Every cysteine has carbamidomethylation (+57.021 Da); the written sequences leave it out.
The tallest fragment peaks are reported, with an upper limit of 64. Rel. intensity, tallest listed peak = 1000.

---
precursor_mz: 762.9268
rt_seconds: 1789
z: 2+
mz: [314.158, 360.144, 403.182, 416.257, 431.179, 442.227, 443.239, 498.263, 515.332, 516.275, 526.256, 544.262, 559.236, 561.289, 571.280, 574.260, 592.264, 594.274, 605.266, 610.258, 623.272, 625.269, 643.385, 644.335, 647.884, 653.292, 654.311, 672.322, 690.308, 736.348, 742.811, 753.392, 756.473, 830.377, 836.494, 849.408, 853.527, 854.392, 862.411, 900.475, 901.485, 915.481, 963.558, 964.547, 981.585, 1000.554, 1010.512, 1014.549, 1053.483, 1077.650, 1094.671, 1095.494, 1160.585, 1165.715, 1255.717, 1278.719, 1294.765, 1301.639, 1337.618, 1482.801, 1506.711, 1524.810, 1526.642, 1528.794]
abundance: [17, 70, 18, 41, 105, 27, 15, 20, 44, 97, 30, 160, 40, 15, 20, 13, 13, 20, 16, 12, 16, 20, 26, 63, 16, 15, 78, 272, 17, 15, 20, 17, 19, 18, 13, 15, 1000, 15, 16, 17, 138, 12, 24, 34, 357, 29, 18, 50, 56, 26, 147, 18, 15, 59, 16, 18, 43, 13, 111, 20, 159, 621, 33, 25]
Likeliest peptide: TEEALQPLQVQLR
Reliability: 99%
Could also be: -
Mods: none | Chemical formula: C66H113N19O22 | Calculated mass: 1523.8308 Da | Error: +5.4 ppm | Matched intensity: 57% | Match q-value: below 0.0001 | Neutral mass: 1523.839 Da | Order taken from the database: T1-E2, Q11-R13
Ion assignments:
416.257: y3
515.332: y4
643.385: y5
756.473: y6
853.527: y7
981.585: y8
1094.671: y9
1165.715: y10
1294.765: y11
647.884: y11 2+
360.144: b3
431.179: b4
544.262: b5
672.322: b6
1010.512: b9
836.494: y7-NH3
964.547: y8-NH3
1077.650: y9-NH3
526.256: b5-H2O
654.311: b6-H2O
403.182: a4

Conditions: Origin (species): Phytophthora nicotianae. Recorded for this sample: material: zoospore flagella membrane fraction; time: zoospore stage; medium: V8 liquid medium, then 2% water agar for 7 days, zoospores released in water; extract: membrane-enriched (Mem-PER), SDS-PAGE gel band in-gel tryptic digest. Protein cleavage by trypsin. Measured on timsTOF Pro.